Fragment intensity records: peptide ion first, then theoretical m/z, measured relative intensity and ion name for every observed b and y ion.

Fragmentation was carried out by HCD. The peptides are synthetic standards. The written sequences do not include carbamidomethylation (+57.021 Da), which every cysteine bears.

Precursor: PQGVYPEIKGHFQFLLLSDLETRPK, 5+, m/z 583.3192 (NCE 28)
147.113 15 y1
226.119 23 b2
244.166 18 y2
251.161 10 y4²⁺
315.682 13 y5²⁺
372.224 52 y6²⁺
382.208 17 b4
400.267 8 y3
429.738 15 y7²⁺
473.254 40 y8²⁺
494.589 19 b13³⁺
501.314 82 y4
529.796 38 y9²⁺
543.612 39 b14³⁺
545.272 19 b5
569.654 10 y14³⁺
581.307 47 b15³⁺
586.338 55 y10²⁺
619.002 24 b16³⁺
630.357 100 y5
634.348 14 y16³⁺
642.880 24 y11²⁺
716.414 57 y12²⁺
724.049 19 b19³⁺
743.441 23 y6
780.443 14 y13²⁺
814.915 29 b14²⁺
858.468 28 y7
871.457 67 b15²⁺
927.999 41 b16²⁺
945.500 32 y8
1058.584 9 y9

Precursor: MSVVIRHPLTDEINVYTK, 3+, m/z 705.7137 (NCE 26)
147.113 51 y1
219.080 52 b2
248.160 21 y2
318.148 20 b3
411.224 38 y3
412.234 14 b7²⁺
417.217 10 b4
517.302 60 b9²⁺
530.301 12 b5
646.840 99 y11²⁺
689.861 15 b12²⁺
793.420 12 y13²⁺
803.424 53 b14²⁺
823.461 100 b7
849.962 82 y14²⁺
852.959 42 b15²⁺
866.462 19 y7
899.497 86 y15²⁺
949.031 61 y16²⁺
981.489 19 y8
992.547 79 y17²⁺
1082.536 76 y9

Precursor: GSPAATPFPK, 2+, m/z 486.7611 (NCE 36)
145.061 7 b2
147.113 9 y1
242.114 2 b3
244.166 100 y2
295.171 1 y5²⁺
313.151 2 b4
384.188 1 b5
391.234 8 y3
414.734 25 y8²⁺
488.287 42 y4
589.334 14 y5
660.372 31 y6
731.409 52 y7
828.461 8 y8

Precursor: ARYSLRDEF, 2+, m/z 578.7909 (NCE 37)
166.086 35 y1
228.146 27 b2
374.217 26 b6²⁺
391.209 4 b3
431.730 100 b7²⁺
478.241 21 b4
496.251 28 b8²⁺
566.257 12 y4
591.325 31 b5
679.341 10 y5
766.373 46 y6
929.436 88 y7

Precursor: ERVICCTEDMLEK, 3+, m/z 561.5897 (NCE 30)
147.113 33 y1
276.155 20 y2
286.151 5 b2
329.671 22 b5²⁺
385.219 20 b3
389.239 23 y3
498.303 100 b4
520.280 18 y4
635.307 60 y5
658.334 54 b5
764.349 77 y6
818.365 15 b6
865.397 62 y7
1025.428 30 y8

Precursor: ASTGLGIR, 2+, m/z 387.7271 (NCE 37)
159.076 24 b2
175.119 49 y1
288.203 6 y2
345.224 80 y3
458.309 39 y4
515.330 100 y5
616.378 40 y6
703.410 15 y7

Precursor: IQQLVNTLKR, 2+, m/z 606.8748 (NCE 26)
175.119 11 y1
242.150 55 b2
303.214 6 y2
370.208 25 b3
416.298 1 y3
483.293 12 b4
486.303 29 y8²⁺
517.346 6 y4
550.333 36 y9²⁺
582.361 5 b5
631.389 30 y5
730.457 37 y6
797.452 1 b7
843.541 40 y7
910.536 3 b8
971.600 100 y8
1038.631 1 b9
1099.658 1 y9

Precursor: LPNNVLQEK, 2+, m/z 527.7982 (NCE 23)
147.113 4 y1
211.144 4 b2
276.155 3 y2
325.187 1 b3
404.214 4 y3
422.730 3 y7²⁺
439.230 1 b4
471.256 100 y8²⁺
517.298 9 y4
538.298 5 b5
616.366 5 y5
651.382 2 b6
730.409 4 y6
779.441 2 b7
844.452 15 y7
908.484 2 b8
941.505 10 y8

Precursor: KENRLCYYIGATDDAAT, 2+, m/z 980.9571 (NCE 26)
641.373 5 b5
684.840 12 b11²⁺
721.300 7 y8
735.364 8 b12²⁺
792.877 31 b13²⁺
801.404 8 b6
834.384 7 y9
850.391 58 b14²⁺
885.909 65 b15²⁺
921.428 100 b16²⁺
964.467 11 b7
1127.530 12 b8
1240.614 26 b9
1368.673 5 b11

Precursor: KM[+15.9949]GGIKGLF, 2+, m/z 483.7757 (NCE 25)
166.086 26 y1
276.138 8 b2
279.170 10 y2
316.183 3 b6²⁺
333.159 1 b3
336.192 5 y3
344.694 8 b7²⁺
390.181 1 b4
401.236 100 b8²⁺
419.728 6 y8²⁺
464.287 10 y4
503.265 17 b5
577.371 1 y5
631.360 17 b6
634.392 1 y6
688.381 6 b7
691.414 17 y7
801.465 6 b8
838.449 26 y8